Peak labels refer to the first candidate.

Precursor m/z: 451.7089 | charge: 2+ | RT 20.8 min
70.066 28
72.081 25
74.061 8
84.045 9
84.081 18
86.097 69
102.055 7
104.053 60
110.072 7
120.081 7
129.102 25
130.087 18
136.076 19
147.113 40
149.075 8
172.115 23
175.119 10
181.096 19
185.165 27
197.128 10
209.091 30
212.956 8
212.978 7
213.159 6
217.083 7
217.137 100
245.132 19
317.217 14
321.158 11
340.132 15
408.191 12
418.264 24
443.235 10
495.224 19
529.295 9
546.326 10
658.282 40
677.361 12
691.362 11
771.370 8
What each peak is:
147.113 → y1+ +K
321.158 → y2+ +C[+71.0371]
658.282 → y5+ +YSS
771.370 → y6+ +L
245.132 → b2+ +ML
408.191 → b3+ +Y
495.224 → b4+ +S
129.102 → y1-H2O+
130.087 → y1-NH3+
217.137 → a2+
84.081 → imm(K-NH3)
86.097 → imm(L/I)
104.053 → imm(M)
136.076 → imm(Y)
Proposed peptide: MLYSSC[+71.0371]K, 99%
Error: -0.6 ppm; Matched intensity: 57%; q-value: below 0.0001; Observed mass: 901.403 Da
Probable second peptide in the scan: EPMQTGIK, 2+, precursor 452.23. Ions: y3+ 317.217, y4+ 418.264, y5+ 546.326, y6+ 677.361

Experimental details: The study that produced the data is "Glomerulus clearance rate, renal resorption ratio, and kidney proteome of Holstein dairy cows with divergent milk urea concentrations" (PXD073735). In terms of species, the sample is from Bos taurus. Recorded for this sample: strain: German Holstein; material: kidney cortex and medulla; medium: total mixed ration, 15% crude protein. Digest: trypsin. The mass spectrometer was Q Exactive HF.